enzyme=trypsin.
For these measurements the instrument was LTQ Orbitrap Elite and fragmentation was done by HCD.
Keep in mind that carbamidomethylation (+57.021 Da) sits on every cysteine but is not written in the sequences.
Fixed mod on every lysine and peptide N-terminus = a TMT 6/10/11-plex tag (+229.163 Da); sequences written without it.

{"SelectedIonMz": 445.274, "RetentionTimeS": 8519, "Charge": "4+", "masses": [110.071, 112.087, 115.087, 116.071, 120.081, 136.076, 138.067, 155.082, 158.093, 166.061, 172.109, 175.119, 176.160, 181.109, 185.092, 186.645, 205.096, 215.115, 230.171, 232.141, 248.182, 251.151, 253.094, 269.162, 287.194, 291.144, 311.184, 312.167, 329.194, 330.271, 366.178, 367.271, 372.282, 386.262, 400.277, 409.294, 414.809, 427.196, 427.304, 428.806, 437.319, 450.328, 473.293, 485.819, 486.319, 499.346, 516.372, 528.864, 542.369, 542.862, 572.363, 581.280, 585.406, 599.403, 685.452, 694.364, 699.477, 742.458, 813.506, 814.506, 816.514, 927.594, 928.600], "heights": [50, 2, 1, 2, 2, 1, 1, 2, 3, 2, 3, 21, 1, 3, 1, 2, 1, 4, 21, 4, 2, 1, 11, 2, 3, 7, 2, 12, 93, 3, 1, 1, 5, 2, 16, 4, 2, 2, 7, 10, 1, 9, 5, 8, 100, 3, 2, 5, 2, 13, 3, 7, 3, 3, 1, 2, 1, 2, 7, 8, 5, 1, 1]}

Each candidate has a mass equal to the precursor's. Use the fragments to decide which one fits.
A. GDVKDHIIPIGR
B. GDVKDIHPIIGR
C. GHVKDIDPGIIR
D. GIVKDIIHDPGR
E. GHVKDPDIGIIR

The answer is D, GIVKDIIHDPGR. Ion types: b and y; matched: 3 for A, 3 for B, 2 for C, 13 for D and 2 for E.

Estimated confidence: 99%
Fragment annotation: {"175.119": "y1", "232.141": "y2", "329.194": "y3", "581.280": "y5", "291.144": "y5^2+", "694.364": "y6", "287.194": "b1", "400.277": "b2", "499.346": "b3", "428.806": "b4^2+", "486.319": "b5^2+", "542.862": "b6^2+", "599.403": "b7^2+", "158.093": "y1-NH3", "215.115": "y2-NH3", "311.184": "y3-H2O", "312.167": "y3-NH3", "427.196": "y4-NH3", "372.282": "a2", "155.082": "internal-PG", "251.151": "internal-IH", "253.094": "internal-HD", "366.178": "internal-IHD", "473.293": "internal-KD", "572.363": "internal-VKD", "110.071": "Imm-H", "112.087": "Imm-R-NH3", "230.171": "intact tag"}